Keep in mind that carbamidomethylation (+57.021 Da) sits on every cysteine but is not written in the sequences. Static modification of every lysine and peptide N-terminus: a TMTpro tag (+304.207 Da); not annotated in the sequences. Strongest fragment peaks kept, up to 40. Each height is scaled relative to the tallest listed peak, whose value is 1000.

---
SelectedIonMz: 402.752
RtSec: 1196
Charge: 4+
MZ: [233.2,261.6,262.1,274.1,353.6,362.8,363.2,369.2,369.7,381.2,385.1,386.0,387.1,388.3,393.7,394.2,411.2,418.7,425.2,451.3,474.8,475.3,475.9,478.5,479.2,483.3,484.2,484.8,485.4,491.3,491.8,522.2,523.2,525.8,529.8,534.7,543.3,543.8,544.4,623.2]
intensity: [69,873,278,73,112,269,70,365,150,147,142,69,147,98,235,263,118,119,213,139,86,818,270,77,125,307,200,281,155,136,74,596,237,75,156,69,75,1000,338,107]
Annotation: 262.1 (y2) | 425.2 (y3) | 522.2 (y4) | 261.6 (y4²⁺) | 369.2 (b1²⁺) | 418.7 (b2²⁺) | 475.3 (b3²⁺) | 543.8 (b4²⁺) | 523.2 (y4 13C)
Interpretation: KVIHPYSR, 0.99
PTMs: only the fixed ones; Calculated mass: 1606.9804 Da; Explained intensity: 49%; Backbone bonds with an ion: 6 of 7; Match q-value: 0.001; Protein: Translation machinery-associated protein 16 (TMA16, Q96EY4)

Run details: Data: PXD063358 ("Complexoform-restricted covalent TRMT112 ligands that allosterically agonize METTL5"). The sample was prepared from Homo sapiens. Sample details: strain: Ramos; material: cells; extract: streptavidin enrichment of probe-labelled proteins (protein-directed ABPP); method: TMT multiplex, MS3, Orbitrap; multiplexed conditions: DMSO or competitors FWG-1A, FWG-1B, FWG-2A, FWG-2B (50 µM, 3 h) followed by alkyne probes FWG-3A, FWG-3B, FWG-4A, FWG-4B (10 µM, 1 h); fraction: 01. Cleavage enzyme: trypsin. Which fragmentation method? CID. Fragments were measured at unit resolution, so match them within 0.5 m/z.